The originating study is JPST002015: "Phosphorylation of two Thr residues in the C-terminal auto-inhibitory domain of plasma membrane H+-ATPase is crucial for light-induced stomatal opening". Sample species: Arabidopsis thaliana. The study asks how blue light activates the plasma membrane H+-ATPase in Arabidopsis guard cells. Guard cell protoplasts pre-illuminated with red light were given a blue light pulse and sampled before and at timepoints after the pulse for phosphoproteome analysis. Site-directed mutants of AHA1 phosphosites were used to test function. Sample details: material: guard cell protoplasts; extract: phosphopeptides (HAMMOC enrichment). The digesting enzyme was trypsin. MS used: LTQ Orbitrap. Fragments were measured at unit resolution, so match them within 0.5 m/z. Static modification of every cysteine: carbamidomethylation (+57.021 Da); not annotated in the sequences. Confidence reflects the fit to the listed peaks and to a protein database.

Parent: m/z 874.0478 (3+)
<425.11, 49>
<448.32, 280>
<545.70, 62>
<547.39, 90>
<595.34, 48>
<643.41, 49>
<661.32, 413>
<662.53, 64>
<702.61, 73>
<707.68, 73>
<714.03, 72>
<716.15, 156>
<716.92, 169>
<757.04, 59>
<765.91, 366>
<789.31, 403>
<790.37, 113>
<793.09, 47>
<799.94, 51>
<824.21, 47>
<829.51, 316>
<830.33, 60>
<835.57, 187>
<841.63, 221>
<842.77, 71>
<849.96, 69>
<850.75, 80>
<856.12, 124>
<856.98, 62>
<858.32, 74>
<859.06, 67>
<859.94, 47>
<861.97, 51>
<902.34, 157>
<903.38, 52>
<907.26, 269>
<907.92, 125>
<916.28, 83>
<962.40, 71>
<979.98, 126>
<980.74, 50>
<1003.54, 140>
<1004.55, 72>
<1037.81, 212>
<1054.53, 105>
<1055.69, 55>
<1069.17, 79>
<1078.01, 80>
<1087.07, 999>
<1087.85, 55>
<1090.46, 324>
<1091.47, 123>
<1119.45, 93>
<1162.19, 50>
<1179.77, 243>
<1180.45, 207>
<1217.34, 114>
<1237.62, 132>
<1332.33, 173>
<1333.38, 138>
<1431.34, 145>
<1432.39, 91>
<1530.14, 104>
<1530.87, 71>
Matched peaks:
| m/z | ion |
|---|---|
| 448.32 | y3 +WDK |
| 547.39 | y4 +V |
| 661.32 | y5 +N |
| 789.31 | y6 +Q |
| 902.34 | y7 +I |
| 1003.54 | y8 +T |
| 1090.46 | y9 +S |
| 545.70 | y9²⁺ |
| 595.34 | y10²⁺ +V |
| 702.61 | y12²⁺ +DV |
| 425.11 | b4 |
| 714.03 | b7 +SSD |
| 1217.34 | b12 |
| 1332.33 | b13 +D |
| 1431.34 | b14 +V |
| 716.15 | b14²⁺ |
| 765.91 | b15²⁺ +V |
| 916.28 | b18²⁺ +STI |
| 1087.07 | b21²⁺ +QNV |
| 1179.77 | b22²⁺ +W |
| 1237.62 | b23²⁺ +D |
| 1119.45 | b12-H3PO4 |
| 716.92 | b15-H3PO4²⁺ |
| 850.75 | b17-H2O²⁺ |
| 907.26 | b18-H2O²⁺ |
| 1078.01 | b21-H2O²⁺ |
| 1037.81 | b21-H3PO4²⁺ or b20²⁺ |
| 841.63 | precursor-H3PO4³⁺ |
| 790.37 | y6 M+1 |
| 903.38 | y7 M+1 |
| 1004.55 | y8 M+1 |
| 1091.47 | y9 M+1 |
| 1333.38 | b13 M+1 |
| 1432.39 | b14 M+1 |
Top hit: AS[Phospho]GESSDSSTDLDVVSTIQNVWDK - 0.50; else ASGES[Phospho]SDSSTDLDVVSTIQNVWDK - 0.20; else ASGESS[Phospho]DSSTDLDVVSTIQNVWDK - 0.15; else ASGESSDSST[Phospho]DLDVVSTIQNVWDK - 0.05
The site of the modification is ambiguous.
Precursor neutral mass: 2619.122 Da